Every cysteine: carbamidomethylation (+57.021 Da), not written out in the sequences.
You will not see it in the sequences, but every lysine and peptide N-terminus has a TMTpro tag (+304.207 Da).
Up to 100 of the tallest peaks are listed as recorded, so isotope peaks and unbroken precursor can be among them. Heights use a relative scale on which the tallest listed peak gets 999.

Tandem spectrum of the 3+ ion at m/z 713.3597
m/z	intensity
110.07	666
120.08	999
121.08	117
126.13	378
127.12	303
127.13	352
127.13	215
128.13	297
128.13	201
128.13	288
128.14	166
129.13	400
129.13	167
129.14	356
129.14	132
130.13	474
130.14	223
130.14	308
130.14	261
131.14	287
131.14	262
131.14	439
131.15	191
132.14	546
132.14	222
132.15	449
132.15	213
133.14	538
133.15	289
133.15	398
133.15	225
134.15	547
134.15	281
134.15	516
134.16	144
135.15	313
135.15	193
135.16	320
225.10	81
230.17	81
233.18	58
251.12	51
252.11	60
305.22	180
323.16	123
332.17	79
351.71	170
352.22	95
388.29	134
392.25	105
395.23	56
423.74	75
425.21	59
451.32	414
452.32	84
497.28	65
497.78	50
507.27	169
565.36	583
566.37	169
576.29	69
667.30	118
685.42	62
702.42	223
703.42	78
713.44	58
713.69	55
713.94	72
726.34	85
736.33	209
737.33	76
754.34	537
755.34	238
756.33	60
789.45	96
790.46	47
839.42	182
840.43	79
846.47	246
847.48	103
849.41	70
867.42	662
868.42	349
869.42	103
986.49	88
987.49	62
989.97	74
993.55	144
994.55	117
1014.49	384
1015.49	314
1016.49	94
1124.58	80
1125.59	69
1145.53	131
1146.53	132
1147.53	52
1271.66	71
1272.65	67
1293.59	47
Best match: SDCSLFMFGSHNK
Assignment confidence: confident
Mods: only the fixed ones; Theoretical neutral mass: 2137.0582 Da; Intensity explained: 95%; Backbone bonds with an ion: 12 of 12; From protein: Ribosome production factor 2 homolog (RPF2, Q9H7B2); Organism: Homo sapiens; Order taken from the database: none
Ion assignments: y1 451.32, y2 565.36, y3 702.42, y3(2+) 351.71, y4 789.45, y4(2+) 395.23, y5 846.47, y5(2+) 423.74, y6 993.55, y6(2+) 497.28, y7 1124.58, y8 1271.66, b1 392.25, b2 507.27, b3 667.30, b4 754.34, b5 867.42, b6 1014.49, b7 1145.53, b4-18 736.33, b5-18 849.41, a4 726.34, a5 839.42, a6 986.49, internal SH 225.10, internal HN 252.11, H immonium 110.07, F immonium 120.08, whole tag 305.22, tag reporter 126.13, tag reporter 127.12, tag reporter 127.13, tag reporter 127.13, tag reporter 128.13, tag reporter 128.13, tag reporter 128.13, tag reporter 128.14, tag reporter 129.13, tag reporter 129.13, tag reporter 129.14, tag reporter 129.14, tag reporter 130.13, tag reporter 130.14, tag reporter 130.14, tag reporter 130.14, tag reporter 131.14, tag reporter 131.14, tag reporter 131.14, tag reporter 131.15, tag reporter 132.14, tag reporter 132.14, tag reporter 132.15, tag reporter 132.15, tag reporter 133.14, tag reporter 133.15, tag reporter 133.15, tag reporter 133.15, tag reporter 134.15, tag reporter 134.15, tag reporter 134.15, tag reporter 134.16, tag reporter 135.15, tag reporter 135.15, tag reporter 135.16, F immonium isotope 121.08, y3(2+) isotope 352.22, y1 isotope 452.32, y6(2+) isotope 497.78, y2 isotope 566.37, y3 isotope 703.42, b4-18 isotope 737.33, b4 isotope 755.34, y4 isotope 790.46, a5 isotope 840.43, y5 isotope 847.48, b5 isotope 868.42, b5 2nd isotope 869.42, a6 isotope 987.49, y6 isotope 994.55, b6 isotope 1015.49, b6 2nd isotope 1016.49, y7 isotope 1125.59, b7 isotope 1146.53, b7 2nd isotope 1147.53, y8 isotope 1272.65

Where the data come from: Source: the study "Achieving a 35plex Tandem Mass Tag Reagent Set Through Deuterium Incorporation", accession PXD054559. In terms of species, the sample is from Homo sapiens. Recorded for this sample: material: cells. Proteolysis: trypsin. Peptides were fragmented with HCD.